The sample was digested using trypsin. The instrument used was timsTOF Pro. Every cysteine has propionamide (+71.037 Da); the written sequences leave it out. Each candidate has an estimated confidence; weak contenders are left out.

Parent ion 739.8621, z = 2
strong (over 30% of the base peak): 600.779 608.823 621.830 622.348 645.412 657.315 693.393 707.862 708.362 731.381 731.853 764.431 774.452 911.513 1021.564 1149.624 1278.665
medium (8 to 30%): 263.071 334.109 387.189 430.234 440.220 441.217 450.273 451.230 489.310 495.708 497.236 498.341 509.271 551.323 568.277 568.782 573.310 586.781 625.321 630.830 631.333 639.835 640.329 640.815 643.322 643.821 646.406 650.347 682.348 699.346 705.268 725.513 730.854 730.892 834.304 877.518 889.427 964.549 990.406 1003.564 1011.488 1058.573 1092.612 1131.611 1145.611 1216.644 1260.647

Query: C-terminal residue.
Phenylalanine [F].

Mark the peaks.
489.310 [y4]; 645.412 [y5]; 774.452 [y6]; 911.513 [y7]; 1058.573 [y8]; 1145.611 [y9]; 573.310 [y9++]; 1216.644 [y10]; 608.823 [y10++]; 682.348 [y11++]; 263.071 [b2]; 334.109 [b3]; 705.268 [b6]; 834.304 [b7]; 990.406 [b8]; 495.708 [b8++]; 600.779 [b10++]; 657.315 [b11++]; 650.347 [y11-CH4SO++]; 707.862 [parent-CH4SO++]; 730.854 [parent-H2O++]; 708.362 [parent-CH4SO++ M+1]

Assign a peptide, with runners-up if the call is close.
DM(+15.99)ASFHERPIIF (near certain, 99%)